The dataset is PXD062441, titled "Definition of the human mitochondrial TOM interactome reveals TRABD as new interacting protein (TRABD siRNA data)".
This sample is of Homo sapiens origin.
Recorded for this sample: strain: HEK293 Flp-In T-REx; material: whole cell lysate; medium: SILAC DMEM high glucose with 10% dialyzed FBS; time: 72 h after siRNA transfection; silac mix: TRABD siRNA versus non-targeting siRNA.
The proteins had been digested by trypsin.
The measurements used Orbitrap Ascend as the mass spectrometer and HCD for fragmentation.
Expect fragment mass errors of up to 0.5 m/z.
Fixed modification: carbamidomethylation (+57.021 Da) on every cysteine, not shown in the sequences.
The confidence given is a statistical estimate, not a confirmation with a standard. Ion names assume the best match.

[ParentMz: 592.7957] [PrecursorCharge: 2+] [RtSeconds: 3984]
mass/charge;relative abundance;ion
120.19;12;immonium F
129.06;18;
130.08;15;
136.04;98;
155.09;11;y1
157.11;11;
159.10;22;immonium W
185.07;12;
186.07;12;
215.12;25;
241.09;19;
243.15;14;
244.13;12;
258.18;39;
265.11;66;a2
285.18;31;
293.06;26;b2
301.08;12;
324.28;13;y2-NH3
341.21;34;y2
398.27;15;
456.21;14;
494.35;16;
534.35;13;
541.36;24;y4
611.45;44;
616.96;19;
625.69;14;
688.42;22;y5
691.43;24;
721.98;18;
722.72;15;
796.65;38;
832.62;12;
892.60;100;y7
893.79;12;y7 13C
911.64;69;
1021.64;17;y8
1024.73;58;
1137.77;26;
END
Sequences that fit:
#1 YEGFFSLWK(+8) (confidence 0.99)
Theoretical neutral mass: 1183.5793 Da
Protein match: Mitochondrial 2-oxoglutarate/malate carrier protein (SLC25A11, Q02978)
Protein positions: 272-280
Taxon: Homo sapiens